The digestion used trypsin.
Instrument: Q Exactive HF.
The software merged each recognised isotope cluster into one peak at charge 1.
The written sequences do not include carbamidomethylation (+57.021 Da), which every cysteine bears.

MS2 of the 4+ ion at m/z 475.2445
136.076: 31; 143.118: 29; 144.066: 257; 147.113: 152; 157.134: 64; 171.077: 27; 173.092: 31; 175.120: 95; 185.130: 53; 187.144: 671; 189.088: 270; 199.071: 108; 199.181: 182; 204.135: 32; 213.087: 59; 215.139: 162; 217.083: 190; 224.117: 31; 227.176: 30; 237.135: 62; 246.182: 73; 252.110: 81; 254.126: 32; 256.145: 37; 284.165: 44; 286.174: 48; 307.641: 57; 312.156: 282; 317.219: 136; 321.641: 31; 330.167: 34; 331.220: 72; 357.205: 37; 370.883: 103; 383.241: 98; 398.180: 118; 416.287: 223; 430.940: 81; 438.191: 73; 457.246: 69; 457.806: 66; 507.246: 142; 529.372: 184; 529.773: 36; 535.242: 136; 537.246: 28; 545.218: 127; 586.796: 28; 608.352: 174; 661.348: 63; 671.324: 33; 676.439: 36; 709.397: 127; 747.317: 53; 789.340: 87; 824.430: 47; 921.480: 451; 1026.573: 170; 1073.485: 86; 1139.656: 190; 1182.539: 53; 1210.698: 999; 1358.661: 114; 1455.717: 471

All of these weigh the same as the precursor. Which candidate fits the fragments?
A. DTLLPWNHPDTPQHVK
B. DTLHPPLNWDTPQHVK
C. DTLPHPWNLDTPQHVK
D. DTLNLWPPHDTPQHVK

(A)
Count of matched b and y ions: 14 for A, 9 for B, 9 for C and 10 for D.

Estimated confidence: 0.99
Peak annotations: 147.113 y1 +K, 246.182 y2 +V, 383.241 y3 +H, 608.352 y5 +PQ, 709.397 y6 +T, 237.135 y6+++, 824.430 y7 +D, 921.480 y8 +P, 529.773 y9++ +H, 586.796 y10++ +N, 1358.661 y11 +W, 1455.717 y12 +P, 217.083 b2 +DT, 330.167 b3 +L, 671.324 y11-NH3++, 199.071 b2-H2O, 312.156 b3-H2O, 189.088 a2, 398.180 PWN internal, 438.191 WNH internal, 535.242 PWNH internal